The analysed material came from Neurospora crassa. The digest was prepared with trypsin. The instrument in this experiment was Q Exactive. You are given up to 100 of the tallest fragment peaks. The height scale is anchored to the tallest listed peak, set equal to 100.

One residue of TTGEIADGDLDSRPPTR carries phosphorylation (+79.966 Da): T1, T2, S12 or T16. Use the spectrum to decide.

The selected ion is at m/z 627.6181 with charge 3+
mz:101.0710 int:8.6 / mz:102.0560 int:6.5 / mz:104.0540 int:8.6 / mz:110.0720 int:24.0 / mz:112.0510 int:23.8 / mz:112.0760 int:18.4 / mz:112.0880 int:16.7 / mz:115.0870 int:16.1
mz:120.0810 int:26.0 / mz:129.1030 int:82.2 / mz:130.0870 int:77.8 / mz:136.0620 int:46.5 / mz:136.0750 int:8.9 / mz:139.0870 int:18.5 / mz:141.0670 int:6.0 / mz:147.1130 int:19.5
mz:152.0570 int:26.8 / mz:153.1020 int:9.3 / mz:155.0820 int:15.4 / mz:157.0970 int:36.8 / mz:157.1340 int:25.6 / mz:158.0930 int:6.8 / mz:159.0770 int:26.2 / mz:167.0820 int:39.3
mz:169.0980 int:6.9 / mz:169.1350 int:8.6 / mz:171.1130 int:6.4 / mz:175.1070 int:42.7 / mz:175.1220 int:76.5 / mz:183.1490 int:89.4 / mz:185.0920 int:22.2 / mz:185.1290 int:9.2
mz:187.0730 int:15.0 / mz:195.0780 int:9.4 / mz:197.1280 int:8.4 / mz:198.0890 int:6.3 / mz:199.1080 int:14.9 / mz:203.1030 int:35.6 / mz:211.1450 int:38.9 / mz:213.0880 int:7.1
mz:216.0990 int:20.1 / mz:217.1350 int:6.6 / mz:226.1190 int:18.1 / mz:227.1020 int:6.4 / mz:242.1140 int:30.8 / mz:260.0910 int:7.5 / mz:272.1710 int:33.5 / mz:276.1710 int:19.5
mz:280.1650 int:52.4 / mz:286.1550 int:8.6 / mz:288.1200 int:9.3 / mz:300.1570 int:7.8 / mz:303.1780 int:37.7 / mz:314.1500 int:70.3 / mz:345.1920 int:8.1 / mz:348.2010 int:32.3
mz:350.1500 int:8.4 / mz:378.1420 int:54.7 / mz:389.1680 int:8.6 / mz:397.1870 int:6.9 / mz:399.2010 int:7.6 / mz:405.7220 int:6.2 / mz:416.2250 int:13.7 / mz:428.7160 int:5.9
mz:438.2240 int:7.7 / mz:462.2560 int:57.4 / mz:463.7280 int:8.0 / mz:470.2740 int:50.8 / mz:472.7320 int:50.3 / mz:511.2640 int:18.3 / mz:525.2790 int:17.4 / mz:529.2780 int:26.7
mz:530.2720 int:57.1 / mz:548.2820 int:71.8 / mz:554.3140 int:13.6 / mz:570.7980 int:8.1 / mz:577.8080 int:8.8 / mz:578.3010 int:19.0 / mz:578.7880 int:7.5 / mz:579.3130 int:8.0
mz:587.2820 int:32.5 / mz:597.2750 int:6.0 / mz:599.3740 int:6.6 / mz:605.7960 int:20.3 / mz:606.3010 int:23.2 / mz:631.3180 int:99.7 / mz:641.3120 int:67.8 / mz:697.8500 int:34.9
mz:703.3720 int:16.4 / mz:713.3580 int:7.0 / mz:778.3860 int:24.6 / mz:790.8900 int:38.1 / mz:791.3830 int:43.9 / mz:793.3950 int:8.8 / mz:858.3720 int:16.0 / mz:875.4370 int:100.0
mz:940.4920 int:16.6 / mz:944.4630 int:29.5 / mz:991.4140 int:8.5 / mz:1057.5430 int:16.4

The site is S12, that is, TTGEIADGDLDS(+79.97)RPPTR. Ion(s) y2 at 276.1710 and y4 at 470.2740: match for S12, no match for T16. b2 at 203.1030, b4 at 389.1680 and y6 2+ at 397.1870 will fit S12 but will not fit T2. The modification must be on S12, not on T1, to fit b2 at 203.1030, b4 at 389.1680 and y6 2+ at 397.1870.

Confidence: 0.99
Ion assignments:
| m/z | ion |
|---|---|
| 175.1220 | y1 +R |
| 276.1710 | y2 +T |
| 470.2740 | y4 +PP |
| 397.1870 | y6 2+ +S(+79.97)R |
| 597.2750 | y10 2+ |
| 203.1030 | b2 +TT |
| 389.1680 | b4 +GE |
| 158.0930 | y1-NH3 |
| 348.2010 | y6-H3PO4 2+ |
| 405.7220 | y7-H3PO4 2+ |
| 462.2560 | y8-H3PO4 2+ |
| 548.2820 | y10-H3PO4 2+ |
| 605.7960 | y11-H3PO4 2+ |
| 641.3120 | y12-H3PO4 2+ |
| 697.8500 | y13-H3PO4 2+ |
| 790.8900 | y15-H3PO4 2+ |
| 185.0920 | b2-H2O |
| 242.1140 | b3-H2O |
| 175.1070 | a2 |
| 288.1200 | internal TGE |
| 300.1570 | internal GEI |
| 102.0560 | immonium E |
| 112.0880 | immonium R-NH3 |
| 606.3010 | y11-H3PO4 2+ isotope |